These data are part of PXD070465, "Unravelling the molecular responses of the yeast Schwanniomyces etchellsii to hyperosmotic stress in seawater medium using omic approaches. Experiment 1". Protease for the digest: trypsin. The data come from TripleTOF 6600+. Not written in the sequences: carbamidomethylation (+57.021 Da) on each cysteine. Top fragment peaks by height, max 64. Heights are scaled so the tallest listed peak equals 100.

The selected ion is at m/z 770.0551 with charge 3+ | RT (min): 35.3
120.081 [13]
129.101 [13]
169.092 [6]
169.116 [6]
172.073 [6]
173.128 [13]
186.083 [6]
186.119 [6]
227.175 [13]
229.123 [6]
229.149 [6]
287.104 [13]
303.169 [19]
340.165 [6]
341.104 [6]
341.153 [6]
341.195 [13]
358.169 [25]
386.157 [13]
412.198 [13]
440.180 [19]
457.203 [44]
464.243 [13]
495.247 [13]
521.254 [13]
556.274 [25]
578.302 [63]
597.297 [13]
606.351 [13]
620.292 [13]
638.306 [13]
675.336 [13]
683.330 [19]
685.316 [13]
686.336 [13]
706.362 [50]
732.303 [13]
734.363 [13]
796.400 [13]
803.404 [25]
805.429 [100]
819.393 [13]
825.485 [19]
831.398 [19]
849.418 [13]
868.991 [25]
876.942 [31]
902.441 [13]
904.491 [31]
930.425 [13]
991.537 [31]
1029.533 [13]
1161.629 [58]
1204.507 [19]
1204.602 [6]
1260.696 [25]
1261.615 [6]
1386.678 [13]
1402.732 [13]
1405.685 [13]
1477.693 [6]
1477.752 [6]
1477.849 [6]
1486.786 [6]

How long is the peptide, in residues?
Length: 23 residues.

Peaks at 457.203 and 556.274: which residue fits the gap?
Here the gap is 99.071, a match for valine (V) with its residue mass of 99.068.

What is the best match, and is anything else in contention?
  GDNVAVFGAGCVGLSVVQGAFQR: 0.99

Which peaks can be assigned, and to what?
578.302  y5
706.362  y6
805.429  y7
904.491  y8
991.537  y9
1161.629  y11
1260.696  y12
1477.752  y14
803.404  y16^2
876.942  y17^2
287.104  b3
457.203  b5
556.274  b6
831.398  b9
1402.732  y13-H2O
440.180  b5-NH3
120.081  Imm-F